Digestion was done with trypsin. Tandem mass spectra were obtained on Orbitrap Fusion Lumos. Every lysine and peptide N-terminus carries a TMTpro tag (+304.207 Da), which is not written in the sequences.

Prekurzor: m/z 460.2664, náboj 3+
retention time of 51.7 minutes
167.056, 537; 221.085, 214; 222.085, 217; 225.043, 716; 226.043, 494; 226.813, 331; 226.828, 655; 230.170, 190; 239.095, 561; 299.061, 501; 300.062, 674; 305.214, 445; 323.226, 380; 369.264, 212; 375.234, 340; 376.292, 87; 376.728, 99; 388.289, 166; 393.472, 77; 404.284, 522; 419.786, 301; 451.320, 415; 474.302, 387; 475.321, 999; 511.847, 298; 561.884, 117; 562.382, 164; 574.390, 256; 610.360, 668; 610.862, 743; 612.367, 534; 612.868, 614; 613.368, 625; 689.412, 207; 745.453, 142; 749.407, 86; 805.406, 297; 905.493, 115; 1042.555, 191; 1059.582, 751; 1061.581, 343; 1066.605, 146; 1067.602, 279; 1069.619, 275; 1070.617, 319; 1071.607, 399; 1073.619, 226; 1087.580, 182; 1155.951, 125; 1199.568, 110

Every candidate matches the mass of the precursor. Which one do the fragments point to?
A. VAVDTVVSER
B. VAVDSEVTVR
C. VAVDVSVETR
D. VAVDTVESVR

B: VAVDSEVTVR.

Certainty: 99%
Labelled peaks: 375.234 = y3, 474.302 = y4, 805.406 = y7, 404.284 = b1, 475.321 = b2, 574.390 = b3, 689.412 = b4, 905.493 = b6, 376.292 = a1, 305.214 = intact tag